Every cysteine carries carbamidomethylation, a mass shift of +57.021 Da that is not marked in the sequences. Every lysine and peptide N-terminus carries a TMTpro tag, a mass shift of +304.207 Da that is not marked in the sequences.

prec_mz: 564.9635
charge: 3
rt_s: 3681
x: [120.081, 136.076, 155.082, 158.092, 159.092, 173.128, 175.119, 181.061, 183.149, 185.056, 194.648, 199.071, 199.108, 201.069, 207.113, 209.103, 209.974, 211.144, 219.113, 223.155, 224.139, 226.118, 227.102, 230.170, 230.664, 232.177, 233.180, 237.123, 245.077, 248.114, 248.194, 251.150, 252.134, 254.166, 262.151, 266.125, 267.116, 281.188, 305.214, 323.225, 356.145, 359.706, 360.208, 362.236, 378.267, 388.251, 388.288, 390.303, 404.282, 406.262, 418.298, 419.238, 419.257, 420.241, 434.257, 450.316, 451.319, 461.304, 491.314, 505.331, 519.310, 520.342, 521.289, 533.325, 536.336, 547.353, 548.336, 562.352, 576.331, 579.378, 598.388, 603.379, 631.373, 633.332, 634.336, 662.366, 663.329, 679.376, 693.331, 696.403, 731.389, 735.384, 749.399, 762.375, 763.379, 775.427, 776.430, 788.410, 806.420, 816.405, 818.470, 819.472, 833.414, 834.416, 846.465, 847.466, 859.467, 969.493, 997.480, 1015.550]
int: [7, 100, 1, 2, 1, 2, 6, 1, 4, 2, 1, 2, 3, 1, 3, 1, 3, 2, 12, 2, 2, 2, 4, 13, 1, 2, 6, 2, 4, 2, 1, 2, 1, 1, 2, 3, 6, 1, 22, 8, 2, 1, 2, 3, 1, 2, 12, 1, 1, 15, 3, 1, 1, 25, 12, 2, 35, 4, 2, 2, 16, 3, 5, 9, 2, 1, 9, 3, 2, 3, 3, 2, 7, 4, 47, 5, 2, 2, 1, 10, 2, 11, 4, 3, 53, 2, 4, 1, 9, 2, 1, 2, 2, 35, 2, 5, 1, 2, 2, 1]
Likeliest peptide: DVDEAYMNK
ID confidence: 99%
Chemical formula: C61[13C]14H119N13[15N]4O24S; Theoretical neutral mass: 1691.8686 Da; Bonds covered: 7 of 8; Measured neutral mass: 1691.869 Da; Residues whose order the peaks leave open: M7-N8
Marked peaks: 451.319 = y1+ +K, 696.403 = y3+ +MN, 859.467 = y4+ +Y, 420.241 = b1+ +D, 519.310 = b2+ +V, 634.336 = b3+ +D, 763.379 = b4+ +E, 834.416 = b5+ +A, 997.480 = b6+ +Y, 547.353 = y2-H2O+, 548.336 = y2-NH3+, 679.376 = y3-NH3+, 816.405 = b5-H2O+, 491.314 = a2+, 735.384 = a4+, 806.420 = a5+, 245.077 = internal-DE, 136.076 = Y immonium, 305.214 = cleaved tag

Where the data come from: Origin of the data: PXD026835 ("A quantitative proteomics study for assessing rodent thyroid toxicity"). Organism: Rattus norvegicus. Experimental condition: strain: Wistar (RjHan:WI), male; material: liver; fraction: 2. Digestion enzyme: trypsin. For these measurements the instrument was Q Exactive HF and fragmentation was done by HCD.